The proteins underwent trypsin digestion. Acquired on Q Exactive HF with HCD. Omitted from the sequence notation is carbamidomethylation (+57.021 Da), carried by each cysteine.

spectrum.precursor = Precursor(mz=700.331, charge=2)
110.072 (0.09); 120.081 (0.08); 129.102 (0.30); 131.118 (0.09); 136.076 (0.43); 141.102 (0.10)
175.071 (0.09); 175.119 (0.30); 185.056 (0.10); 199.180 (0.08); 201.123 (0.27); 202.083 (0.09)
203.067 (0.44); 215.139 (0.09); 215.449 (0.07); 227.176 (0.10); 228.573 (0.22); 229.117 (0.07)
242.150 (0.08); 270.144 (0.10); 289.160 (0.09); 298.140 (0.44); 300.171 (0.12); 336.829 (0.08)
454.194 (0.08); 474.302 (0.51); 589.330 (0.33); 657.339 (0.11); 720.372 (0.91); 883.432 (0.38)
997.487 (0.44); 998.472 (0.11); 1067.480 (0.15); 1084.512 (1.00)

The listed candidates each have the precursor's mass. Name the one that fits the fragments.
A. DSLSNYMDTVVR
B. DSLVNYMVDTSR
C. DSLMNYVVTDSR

A, i.e. DSLSNYMDTVVR. Matched b and y ion counts: 8 for A, 3 for B and 3 for C.

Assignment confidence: 99%
Peak assignments: 136.08 -> imm(Y), 175.07 -> a2+, 175.12 -> y1+, 185.06 -> b2-H2O+, 201.12 -> int. SL, 202.08 -> int. SN, 203.07 -> b2+, 298.14 -> b3-H2O+, 474.30 -> y4+, 589.33 -> y5+, 720.37 -> y6+, 883.43 -> y7+, 997.49 -> y8+, 1067.48 -> y9-NH3+, 1084.51 -> y9+